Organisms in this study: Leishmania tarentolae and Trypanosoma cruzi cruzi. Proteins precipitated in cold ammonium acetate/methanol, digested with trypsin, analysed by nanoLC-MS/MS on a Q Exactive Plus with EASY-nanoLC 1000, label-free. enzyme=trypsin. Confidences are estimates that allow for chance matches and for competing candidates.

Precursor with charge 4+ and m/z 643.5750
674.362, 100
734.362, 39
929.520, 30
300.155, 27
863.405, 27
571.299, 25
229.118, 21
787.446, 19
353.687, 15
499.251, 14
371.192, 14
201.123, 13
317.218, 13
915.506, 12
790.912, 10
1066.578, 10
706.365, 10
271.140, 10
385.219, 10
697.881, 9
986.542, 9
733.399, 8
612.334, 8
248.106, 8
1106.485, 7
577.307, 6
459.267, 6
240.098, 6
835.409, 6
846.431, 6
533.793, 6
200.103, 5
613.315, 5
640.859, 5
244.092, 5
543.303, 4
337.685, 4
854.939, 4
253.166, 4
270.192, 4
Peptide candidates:
* LRDWYEQDANTLHPRPFDGLK (prob. 99%)
Modifications: none
Calculated monoisotopic mass: 2570.2666 Da
Precursor error: +1.7 ppm
Intensity explained: 45%
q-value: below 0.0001
Protein: Uncharacterized protein (LtaPh_0305800, A0A640K7D3)
Residues: 212-232
Residues the ladder does not order: L1-R2, T11-L12, P14-D18, G19-K21
Assigned peaks:
674.362, 100 = unassigned
734.362, 39 = b5
929.520, 30 = y8
300.155, 27 = unassigned
863.405, 27 = b6
571.299, 25 = b4
229.118, 21 = unassigned
787.446, 19 = unassigned
353.687, 15 = unassigned
499.251, 14 = unassigned
371.192, 14 = unassigned
201.123, 13 = unassigned
317.218, 13 = y3
915.506, 12 = unassigned
790.912, 10 = y14++
1066.578, 10 = y9
706.365, 10 = a5
271.140, 10 = unassigned
385.219, 10 = b3
697.881, 9 = y12++
986.542, 9 = unassigned
733.399, 8 = y13++
612.334, 8 = unassigned
248.106, 8 = unassigned
1106.485, 7 = b8
577.307, 6 = unassigned
459.267, 6 = unassigned
240.098, 6 = unassigned
835.409, 6 = a6
846.431, 6 = y15-NH3++
533.793, 6 = y9++
200.103, 5 = unassigned
613.315, 5 = y16+++
640.859, 5 = y11++
244.092, 5 = internal QD
543.303, 4 = a4
337.685, 4 = unassigned
854.939, 4 = y15++
253.166, 4 = b2-NH3
270.192, 4 = b2